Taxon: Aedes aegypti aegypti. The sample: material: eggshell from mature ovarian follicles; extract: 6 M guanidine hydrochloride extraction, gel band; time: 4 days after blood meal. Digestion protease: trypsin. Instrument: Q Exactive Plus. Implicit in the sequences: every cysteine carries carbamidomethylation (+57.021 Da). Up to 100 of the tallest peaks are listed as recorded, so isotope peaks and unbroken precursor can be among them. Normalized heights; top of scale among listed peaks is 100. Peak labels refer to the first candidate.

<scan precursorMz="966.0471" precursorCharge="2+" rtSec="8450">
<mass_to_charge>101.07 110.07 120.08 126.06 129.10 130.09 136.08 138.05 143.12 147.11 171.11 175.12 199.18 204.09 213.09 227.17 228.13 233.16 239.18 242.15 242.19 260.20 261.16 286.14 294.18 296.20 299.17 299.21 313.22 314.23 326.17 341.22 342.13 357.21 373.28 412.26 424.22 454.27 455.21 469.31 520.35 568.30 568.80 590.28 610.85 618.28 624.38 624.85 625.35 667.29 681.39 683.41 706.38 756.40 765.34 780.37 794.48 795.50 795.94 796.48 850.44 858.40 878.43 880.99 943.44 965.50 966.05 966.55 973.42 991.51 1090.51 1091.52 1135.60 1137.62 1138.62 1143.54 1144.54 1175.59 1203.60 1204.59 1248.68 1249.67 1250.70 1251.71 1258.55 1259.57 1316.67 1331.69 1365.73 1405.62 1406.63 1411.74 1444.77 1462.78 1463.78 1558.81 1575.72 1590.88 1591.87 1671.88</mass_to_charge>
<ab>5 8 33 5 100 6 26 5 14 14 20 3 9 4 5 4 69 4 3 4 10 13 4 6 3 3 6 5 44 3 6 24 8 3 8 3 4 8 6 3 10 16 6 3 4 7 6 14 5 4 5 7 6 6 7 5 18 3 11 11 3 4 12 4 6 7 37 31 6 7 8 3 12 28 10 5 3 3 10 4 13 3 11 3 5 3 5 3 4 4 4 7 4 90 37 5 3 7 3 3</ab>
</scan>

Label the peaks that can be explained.
147.11: y1+; 260.20: y2+; 373.28: y3+; 520.35: y4+; 683.41: y5+; 1137.62: y9+; 1250.70: y10+; 1365.73: y11+; 1462.78: y12+; 1590.88: y13+; 795.94: y13++; 880.99: y15++; 171.11: b2+; 228.13: b3+; 341.22: b4+; 469.31: b5+; 681.39: b7+; 794.48: b8+; 1135.60: b11+; 568.30: b11++; 1248.68: b12+; 624.85: b12++; 1411.74: b13+; 706.38: b13++; 1558.81: b14+; 129.10: y1-H2O+; 130.09: y1-NH3+; 242.19: y2-H2O+; 1444.77: y12-H2O+; 143.12: a2+; 313.22: a4+; 966.05: parent++; 213.09: PD internal; 233.16: FL-CO internal; 261.16: FL internal; 299.21: GLK internal; 326.17: PDI internal; 342.13: PED internal; 424.22: LYF internal; 455.21: DIPE internal; 618.28: PEDLY internal; 765.34: PEDLYF internal; 120.08: Imm-F; 136.08: Imm-Y; 314.23: a4+ isotope; 568.80: b11++ isotope; 625.35: b12++ isotope; 966.55: parent++ isotope; 1138.62: y9+ isotope; 1251.71: y10+ isotope; 1463.78: y12+ isotope; 1591.87: y13+ isotope

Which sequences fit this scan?
AVGLKPDIPEDLYFLIK, probability 99%
Looks chimeric with: LIQGLFDGLDGQESYFK (2+, m/z 965.48): 227.17: b2+; 294.18: y2+; 412.26: b4+; 858.40: y7+; 973.42: y8+; 1143.54: y10+; 1258.55: y11+; 1405.62: y12+; 1575.72: y14+